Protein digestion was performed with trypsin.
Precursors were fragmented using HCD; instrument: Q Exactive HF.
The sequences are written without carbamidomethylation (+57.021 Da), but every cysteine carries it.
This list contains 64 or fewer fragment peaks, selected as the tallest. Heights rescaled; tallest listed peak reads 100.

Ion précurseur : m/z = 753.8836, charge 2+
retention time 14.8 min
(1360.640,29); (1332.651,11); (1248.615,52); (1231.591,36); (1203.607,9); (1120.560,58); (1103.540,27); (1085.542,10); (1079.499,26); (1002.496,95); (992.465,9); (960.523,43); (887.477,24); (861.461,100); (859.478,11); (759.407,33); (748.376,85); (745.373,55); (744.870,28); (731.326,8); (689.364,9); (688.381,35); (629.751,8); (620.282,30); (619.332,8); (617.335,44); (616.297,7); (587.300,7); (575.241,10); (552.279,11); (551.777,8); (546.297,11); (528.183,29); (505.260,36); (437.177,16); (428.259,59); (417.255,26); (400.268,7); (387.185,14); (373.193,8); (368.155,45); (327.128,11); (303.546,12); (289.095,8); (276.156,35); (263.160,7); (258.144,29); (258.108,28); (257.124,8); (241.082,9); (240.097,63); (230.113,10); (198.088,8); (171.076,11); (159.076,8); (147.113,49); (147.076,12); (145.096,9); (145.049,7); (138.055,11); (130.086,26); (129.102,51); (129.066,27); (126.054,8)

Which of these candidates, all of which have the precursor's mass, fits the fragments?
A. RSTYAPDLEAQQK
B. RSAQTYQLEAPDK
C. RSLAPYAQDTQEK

Answer C: RSLAPYAQDTQEK.

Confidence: confident, 99%
Fragment matches:
129.102	y1-H2O
130.086	y1-NH3
147.113	y1
230.113	internal TQ
258.144	y2-H2O
276.156	y2
387.185	y3-NH3
400.268	a4
428.259	b4
505.260	y4
552.279	b10^2+
575.241	internal PYAQD
616.297	b11^2+
620.282	y5
688.381	b6
731.326	y6-NH3
744.870	parent-H2O^2+
745.373	parent-NH3^2+
759.407	b7
859.478	a8
887.477	b8
1002.496	b9
1079.499	y9
1085.542	b10-H2O
1103.540	b10
1203.607	a11
1231.591	b11
1332.651	y12-H2O
1360.640	b12
Likely interfering peptide: EQQCVIMAENRK [z=2] - b2 258.108, y3 417.255, y4 546.297, y5 617.335, y6 748.376, y7 861.461, y8 960.523, y9 1120.560, y10 1248.615